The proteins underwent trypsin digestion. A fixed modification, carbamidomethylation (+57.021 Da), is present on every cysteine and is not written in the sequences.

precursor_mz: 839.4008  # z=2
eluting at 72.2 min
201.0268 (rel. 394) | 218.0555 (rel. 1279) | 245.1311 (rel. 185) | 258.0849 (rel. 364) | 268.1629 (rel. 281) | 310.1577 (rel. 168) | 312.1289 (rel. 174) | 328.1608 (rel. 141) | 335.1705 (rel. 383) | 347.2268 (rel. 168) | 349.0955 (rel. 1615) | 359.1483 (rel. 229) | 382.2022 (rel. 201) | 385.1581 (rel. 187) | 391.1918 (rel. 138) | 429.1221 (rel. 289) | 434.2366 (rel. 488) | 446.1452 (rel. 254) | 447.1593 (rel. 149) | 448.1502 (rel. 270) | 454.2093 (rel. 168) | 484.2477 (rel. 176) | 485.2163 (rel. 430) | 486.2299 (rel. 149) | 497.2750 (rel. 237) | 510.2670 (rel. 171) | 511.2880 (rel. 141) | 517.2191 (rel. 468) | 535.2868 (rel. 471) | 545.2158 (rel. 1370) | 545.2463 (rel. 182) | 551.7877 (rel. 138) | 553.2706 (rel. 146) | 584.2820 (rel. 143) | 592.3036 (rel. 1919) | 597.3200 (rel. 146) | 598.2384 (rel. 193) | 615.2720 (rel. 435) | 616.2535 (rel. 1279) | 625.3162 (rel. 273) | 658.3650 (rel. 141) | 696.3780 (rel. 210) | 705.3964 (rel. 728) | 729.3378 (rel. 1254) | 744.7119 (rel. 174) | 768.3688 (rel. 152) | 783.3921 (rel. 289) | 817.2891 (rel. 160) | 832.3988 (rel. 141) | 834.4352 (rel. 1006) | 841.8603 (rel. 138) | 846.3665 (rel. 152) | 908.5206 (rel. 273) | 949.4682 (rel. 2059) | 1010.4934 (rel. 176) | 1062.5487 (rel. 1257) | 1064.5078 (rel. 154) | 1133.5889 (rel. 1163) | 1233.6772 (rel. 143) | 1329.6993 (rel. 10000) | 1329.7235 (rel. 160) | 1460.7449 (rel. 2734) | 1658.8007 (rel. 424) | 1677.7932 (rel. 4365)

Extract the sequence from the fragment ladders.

From precursor m/z 839.4008 and charge 2+, the neutral mass comes to 1676.787 Da.

Series: y; read from: C-terminus; start: water plus a proton (19.018):
y? 335.1705: +316.1527 = an unresolved gap
y? 434.2366: +99.0661 = V
y? 535.2868: +101.0502 = T
y? 592.3036: +57.0168 = G
y? 705.3964: +113.0928 = L/I
y? 834.4352: +129.0388 = E
y? 949.4682: +115.0330 = D
y? 1062.5487: +113.0805 = L/I
y? 1133.5889: +71.0402 = A
y? 1329.6993: +196.1104 = a gap that fits P + V (order open)
y? 1460.7449: +131.0456 = M
From the end of the y ladder to the whole peptide (MH+): 217.05 = a gap that fits C(+57.02) + G (order open)

b series, read from the N-terminus, beginning at a proton (1.007):
b2 218.0555: +217.0482 = a gap that fits C(+57.02) + G (order open)
b3 349.0955: +131.0400 = M
b4 446.1452: +97.0497 = P
b5 545.2158: +99.0706 = V
b6 616.2535: +71.0377 = A
b7 729.3378: +113.0843 = L/I

Reading, N- to C-terminus: [gap 217.0482]MPVALDELGTV[gap 316.1527] (unresolved stretches are given as masses). Read L as L or I.

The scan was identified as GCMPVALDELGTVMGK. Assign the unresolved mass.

Gap 217.0482 -> GC(+57.02) (217.052)
Gap 316.1527 -> MGK (316.157)
Whole peptide: calculated 1676.794 Da, measured 1676.787.

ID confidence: 99%
Explained peaks: {"218.0555": "b2", "268.1629": "internal-PVA", "335.1705": "y3", "349.0955": "b3", "434.2366": "y4", "446.1452": "b4", "517.2191": "a5", "535.2868": "y5", "545.2158": "b5", "592.3036": "y6", "598.2384": "b6-H2O", "616.2535": "b6", "625.3162": "internal-PVALDE", "705.3964": "y7", "729.3378": "b7", "834.4352": "y8", "949.4682": "y9", "1062.5487": "y10", "1133.5889": "y11", "1329.6993": "y13", "1460.7449": "y14", "1677.7932": "prec"}